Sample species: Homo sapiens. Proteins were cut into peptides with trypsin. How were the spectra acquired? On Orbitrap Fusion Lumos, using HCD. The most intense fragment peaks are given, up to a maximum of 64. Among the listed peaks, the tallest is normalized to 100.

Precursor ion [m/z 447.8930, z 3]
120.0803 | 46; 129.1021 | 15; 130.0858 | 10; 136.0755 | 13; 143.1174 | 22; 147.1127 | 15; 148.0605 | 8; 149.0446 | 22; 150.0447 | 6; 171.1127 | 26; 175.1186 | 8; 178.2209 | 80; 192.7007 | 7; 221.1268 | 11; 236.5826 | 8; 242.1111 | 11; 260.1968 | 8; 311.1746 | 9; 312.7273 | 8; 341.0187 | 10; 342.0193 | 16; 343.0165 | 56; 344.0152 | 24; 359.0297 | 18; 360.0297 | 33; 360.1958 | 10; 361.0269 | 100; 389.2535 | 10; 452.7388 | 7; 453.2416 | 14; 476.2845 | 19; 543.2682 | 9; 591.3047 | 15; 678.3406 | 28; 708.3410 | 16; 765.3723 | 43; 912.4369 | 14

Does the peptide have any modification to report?
Yes. On the peptide: a diglycine remnant of ubiquitin on K11.

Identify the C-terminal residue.
That is lysine (K).

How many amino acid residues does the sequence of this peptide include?
It has 12 residues.

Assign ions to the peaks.
mz,ion
147.1127,y1
389.2535,y2
476.2845,y3
591.3047,y4
678.3406,y5
765.3723,y6
912.4369,y7
171.1127,b2
129.1021,y1-18
130.0858,y1-17
311.1746,b4-18
143.1174,a2
120.0803,F immonium

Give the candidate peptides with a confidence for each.
VAASTFSSDSK[GG]K (prob. 99%)

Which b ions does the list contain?
b2.

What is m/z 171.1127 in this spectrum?
Ion: b2. m/z: 171.1127. Corresponds to the first 2 residues (VA), charge 1+.

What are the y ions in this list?
y1, y2, y3, y4, y5, y6 and y7.

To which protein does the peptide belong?
U3 small nucleolar RNA-associated protein 18 homolog (UTP18, Q9Y5J1), residues 385 to 396.